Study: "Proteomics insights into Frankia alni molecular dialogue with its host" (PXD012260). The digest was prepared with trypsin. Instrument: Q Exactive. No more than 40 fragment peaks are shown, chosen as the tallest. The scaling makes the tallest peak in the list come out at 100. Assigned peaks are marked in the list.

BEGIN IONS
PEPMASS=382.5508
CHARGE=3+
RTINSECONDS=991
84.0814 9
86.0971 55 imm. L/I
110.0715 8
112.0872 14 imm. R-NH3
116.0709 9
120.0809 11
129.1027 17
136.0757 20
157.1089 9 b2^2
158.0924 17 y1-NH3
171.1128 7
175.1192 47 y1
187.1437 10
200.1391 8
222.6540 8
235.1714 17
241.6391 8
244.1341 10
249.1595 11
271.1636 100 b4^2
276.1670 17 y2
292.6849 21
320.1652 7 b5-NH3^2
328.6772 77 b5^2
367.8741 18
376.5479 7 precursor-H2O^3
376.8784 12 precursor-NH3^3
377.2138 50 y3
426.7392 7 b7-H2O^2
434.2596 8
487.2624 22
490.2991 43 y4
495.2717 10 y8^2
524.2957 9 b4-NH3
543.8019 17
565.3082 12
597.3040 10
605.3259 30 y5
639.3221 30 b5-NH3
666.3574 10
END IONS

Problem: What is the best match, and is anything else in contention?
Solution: RRLDDLTTR
Probability correct: 99%

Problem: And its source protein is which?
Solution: Aspartate--tRNA(Asp/Asn) ligase (aspS, Q0RRF5), residues 351 to 359.

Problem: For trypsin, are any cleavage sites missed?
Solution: Yes, 2; the enzyme did not cut after R1 and R2.

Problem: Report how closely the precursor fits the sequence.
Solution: The m/z should be 382.5510 in theory, so the error is -0.6 ppm.